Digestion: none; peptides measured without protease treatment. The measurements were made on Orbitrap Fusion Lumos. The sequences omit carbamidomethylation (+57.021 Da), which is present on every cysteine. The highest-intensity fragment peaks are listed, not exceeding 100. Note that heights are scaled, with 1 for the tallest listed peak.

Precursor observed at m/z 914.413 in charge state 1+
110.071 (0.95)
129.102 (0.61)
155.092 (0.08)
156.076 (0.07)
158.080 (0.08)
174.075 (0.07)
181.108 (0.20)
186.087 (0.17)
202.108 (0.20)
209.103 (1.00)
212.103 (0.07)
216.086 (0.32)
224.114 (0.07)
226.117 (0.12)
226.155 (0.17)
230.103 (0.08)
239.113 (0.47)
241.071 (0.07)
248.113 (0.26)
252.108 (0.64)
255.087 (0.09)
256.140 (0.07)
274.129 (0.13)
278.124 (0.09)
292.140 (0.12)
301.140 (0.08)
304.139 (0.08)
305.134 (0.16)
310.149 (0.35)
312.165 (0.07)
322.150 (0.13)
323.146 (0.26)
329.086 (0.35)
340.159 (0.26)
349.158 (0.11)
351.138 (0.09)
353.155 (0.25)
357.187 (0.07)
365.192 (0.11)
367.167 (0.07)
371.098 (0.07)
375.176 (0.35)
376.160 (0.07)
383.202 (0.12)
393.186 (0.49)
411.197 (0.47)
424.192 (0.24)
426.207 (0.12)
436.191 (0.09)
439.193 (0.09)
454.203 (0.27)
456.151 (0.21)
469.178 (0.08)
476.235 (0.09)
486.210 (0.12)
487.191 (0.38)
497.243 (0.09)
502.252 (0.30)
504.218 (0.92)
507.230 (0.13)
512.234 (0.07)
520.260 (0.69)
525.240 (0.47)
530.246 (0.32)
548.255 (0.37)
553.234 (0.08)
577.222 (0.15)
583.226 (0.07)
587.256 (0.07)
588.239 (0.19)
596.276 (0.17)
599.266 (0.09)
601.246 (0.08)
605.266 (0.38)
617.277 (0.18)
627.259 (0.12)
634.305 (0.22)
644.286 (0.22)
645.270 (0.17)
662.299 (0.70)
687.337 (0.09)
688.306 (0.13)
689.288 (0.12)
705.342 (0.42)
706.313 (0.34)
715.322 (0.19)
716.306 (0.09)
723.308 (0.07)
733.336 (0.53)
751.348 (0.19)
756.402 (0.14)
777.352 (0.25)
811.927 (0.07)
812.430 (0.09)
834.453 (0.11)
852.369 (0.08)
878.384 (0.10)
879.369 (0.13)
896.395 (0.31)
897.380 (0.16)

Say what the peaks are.
m/z 504.218: y4
m/z 605.266: y5 +T
m/z 706.313: y6 +T
m/z 777.352: y7 +A
m/z 209.103: b2 +HA
m/z 310.149: b3 +T
m/z 411.197: b4 +T
m/z 548.255: b5 +H
m/z 662.299: b6 +N
m/z 733.336: b7 +A
m/z 486.210: y4-H2O
m/z 487.191: y4-NH3
m/z 587.256: y5-H2O
m/z 588.239: y5-NH3
m/z 688.306: y6-H2O
m/z 689.288: y6-NH3
m/z 393.186: b4-H2O
m/z 530.246: b5-H2O
m/z 644.286: b6-H2O
m/z 645.270: b6-NH3
m/z 715.322: b7-H2O
m/z 716.306: b7-NH3
m/z 181.108: a2
m/z 383.202: a4
m/z 520.260: a5
m/z 634.305: a6
m/z 705.342: a7
m/z 896.395: precursor-H2O
m/z 897.380: precursor-NH3
m/z 186.087: internal NA
m/z 224.114: internal HN-CO
m/z 239.113: internal TH
m/z 252.108: internal HN
m/z 322.150: internal TTH-H2O
m/z 323.146: internal HNA
m/z 340.159: internal TTH
m/z 353.155: internal THN
m/z 424.192: internal THNA
m/z 454.203: internal TTHN
m/z 110.071: H immonium

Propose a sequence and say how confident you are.
HATTHNAY 99%

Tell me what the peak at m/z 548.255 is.
Assignment for m/z 548.255: b5, i.e. the first 5 residues (HATTH), charge 1+.

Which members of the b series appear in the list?
b2, b3, b4, b5, b6 and b7.

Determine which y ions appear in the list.
y4, y5, y6 and y7.